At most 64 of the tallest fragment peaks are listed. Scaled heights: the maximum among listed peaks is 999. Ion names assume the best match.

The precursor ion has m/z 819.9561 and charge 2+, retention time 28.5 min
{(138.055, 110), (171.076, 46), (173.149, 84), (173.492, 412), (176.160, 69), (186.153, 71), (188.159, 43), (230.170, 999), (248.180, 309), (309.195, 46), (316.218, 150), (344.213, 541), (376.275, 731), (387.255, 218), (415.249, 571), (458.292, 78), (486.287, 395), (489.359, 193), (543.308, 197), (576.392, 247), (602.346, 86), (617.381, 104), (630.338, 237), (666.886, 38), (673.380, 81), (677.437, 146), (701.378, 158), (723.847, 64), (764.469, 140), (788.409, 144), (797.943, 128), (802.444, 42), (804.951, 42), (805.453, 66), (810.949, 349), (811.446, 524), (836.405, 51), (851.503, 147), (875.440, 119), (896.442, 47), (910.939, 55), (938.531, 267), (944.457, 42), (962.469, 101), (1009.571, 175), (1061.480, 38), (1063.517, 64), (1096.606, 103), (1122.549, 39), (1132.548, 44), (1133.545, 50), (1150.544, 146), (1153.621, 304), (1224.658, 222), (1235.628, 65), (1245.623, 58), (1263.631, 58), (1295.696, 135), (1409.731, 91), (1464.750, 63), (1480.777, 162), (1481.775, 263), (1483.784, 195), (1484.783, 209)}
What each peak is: 376.275 = y1 +K(+229.16), 489.359 = y2 +L, 576.392 = y3 +S, 677.437 = y4 +T, 764.469 = y5 +S, 851.503 = y6 +S, 938.531 = y7 +S, 1009.571 = y8 +A, 1096.606 = y9 +S, 1153.621 = y10 +G, 1224.658 = y11 +A, 1295.696 = y12 +A, 344.213 = b1 +(+229.16)-N, 415.249 = b2 +A, 486.287 = b3 +A, 543.308 = b4 +G, 630.338 = b5 +S, 701.378 = b6 +A, 788.409 = b7 +S, 875.440 = b8 +S, 962.469 = b9 +S, 1063.517 = b10 +T, 1150.544 = b11 +S, 1263.631 = b12 +L, 944.457 = b9-H2O, 1132.548 = b11-H2O, 1245.623 = b12-H2O, 316.218 = a1, 387.255 = a2, 458.292 = a3, 602.346 = a5, 673.380 = a6, 1122.549 = a11, 810.949 = precursor-H2O++, 811.446 = precursor-NH3++, 230.170 = intact tag, 1133.545 = b11-H2O iso1
Likeliest peptide: (+229.16)-NAAGSASSSTSLK(+229.16) [0.99]
PTMs: a TMT 6/10/11-plex tag on the N-terminus and a TMT 6/10/11-plex tag on K13
Calculated mass: 1637.8990 Da
Error: -0.8 ppm
Matched intensity: 74%
Backbone bonds with an ion: 12 of 12
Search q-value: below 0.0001
Precursor neutral mass: 1637.898 Da

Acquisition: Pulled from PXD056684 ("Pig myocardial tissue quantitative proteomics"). The sample material stems from Sus scrofa domesticus. The sample: strain: Large White; material: myocardial tissue. Proteins were subjected to digestion with trypsin. Instrument = Orbitrap Fusion; fragmentation = HCD.